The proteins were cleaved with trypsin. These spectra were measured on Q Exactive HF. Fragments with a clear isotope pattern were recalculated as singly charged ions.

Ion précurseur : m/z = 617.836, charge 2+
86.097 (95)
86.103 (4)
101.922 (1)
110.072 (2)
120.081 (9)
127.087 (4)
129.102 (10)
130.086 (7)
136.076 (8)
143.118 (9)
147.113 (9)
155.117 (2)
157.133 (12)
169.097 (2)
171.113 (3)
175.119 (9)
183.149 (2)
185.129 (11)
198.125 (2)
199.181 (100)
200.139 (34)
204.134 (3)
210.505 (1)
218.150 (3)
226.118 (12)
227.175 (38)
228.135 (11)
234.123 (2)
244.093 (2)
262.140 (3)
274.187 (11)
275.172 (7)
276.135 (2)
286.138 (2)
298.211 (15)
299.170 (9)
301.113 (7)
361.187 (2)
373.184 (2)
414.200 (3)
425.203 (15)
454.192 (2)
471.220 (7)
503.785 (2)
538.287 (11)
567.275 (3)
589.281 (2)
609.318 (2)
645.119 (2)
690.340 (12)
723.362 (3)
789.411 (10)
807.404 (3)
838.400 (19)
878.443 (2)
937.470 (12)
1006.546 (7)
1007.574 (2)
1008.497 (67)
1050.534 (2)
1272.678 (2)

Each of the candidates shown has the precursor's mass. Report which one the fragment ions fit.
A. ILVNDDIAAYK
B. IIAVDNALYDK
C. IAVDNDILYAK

B. Per candidate, the matched b and y ions number 3 for A, 11 for B and 4 for C.

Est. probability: 99%
Assigned peaks:
| m/z | ion |
|---|---|
| 86.097 | L/I immonium |
| 129.102 | y1-H2O |
| 130.086 | y1-NH3 |
| 136.076 | Y immonium |
| 143.118 | int. AV-CO |
| 147.113 | y1 |
| 157.133 | int. IA-CO |
| 171.113 | int. AV |
| 185.129 | int. IA |
| 199.181 | a2 |
| 227.175 | b2 |
| 262.140 | y2 |
| 286.138 | int. AVD |
| 298.211 | b3 |
| 299.170 | int. NAL |
| 301.113 | int. DNA |
| 414.200 | int. DNAL |
| 425.203 | y3 |
| 538.287 | y4 |
| 609.318 | y5 |
| 723.362 | y6 |
| 838.400 | y7 |
| 937.470 | y8 |
| 1008.497 | y9 |